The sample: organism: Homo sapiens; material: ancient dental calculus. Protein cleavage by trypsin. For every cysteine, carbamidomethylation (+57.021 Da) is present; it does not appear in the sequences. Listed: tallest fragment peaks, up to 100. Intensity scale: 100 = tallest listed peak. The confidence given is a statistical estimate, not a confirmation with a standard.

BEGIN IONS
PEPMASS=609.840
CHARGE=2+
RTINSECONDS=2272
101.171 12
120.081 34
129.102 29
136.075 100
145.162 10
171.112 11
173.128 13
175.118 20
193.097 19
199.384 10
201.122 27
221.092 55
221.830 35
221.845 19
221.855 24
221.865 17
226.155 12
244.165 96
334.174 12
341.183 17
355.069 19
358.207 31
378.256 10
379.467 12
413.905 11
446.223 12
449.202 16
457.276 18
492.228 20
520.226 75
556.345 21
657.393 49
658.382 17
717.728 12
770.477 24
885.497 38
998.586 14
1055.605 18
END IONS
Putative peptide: YGLDLTVVNPK
Reliability: 0.99
Molecular formula: C56H91N13O17
Bond coverage: 9 of 10
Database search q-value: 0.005
Measured neutral mass: 1217.665 Da
Stretches of unproven order: P10-K11
Marked peaks: y1-H2O 129.102; imm. Y 136.075; internal-GL 171.112; internal-TV-CO 173.128; a2 193.097; internal-TV 201.122; b2 221.092; y2-H2O 226.155; y2 244.165; b3 334.174; y3-NH3 341.183; y3 358.207; b4 449.202; y4 457.276; y5 556.345; y6 657.393; y7 770.477; y8 885.497; y9 998.586; y10 1055.605